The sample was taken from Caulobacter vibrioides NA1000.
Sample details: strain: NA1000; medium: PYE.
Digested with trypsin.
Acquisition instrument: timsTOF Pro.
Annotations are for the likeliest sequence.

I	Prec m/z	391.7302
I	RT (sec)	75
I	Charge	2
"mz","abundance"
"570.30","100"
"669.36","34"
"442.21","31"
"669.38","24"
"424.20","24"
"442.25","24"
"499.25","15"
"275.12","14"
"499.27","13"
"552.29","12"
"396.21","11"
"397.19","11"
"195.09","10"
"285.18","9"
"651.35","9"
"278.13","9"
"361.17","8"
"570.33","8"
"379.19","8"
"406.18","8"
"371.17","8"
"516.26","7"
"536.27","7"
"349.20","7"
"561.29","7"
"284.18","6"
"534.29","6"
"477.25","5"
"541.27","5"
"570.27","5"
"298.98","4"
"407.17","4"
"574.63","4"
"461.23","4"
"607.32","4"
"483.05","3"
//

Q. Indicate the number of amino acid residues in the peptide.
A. The peptide is 8 residues long.

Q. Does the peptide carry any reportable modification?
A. No, nothing to report.

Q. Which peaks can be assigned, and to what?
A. 284.18 y2; 442.25 y4; 499.27 y5; 570.30 y6; 669.38 y7; 552.29 y6-H2O

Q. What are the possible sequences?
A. LVAGGTHK
Reliability: 95%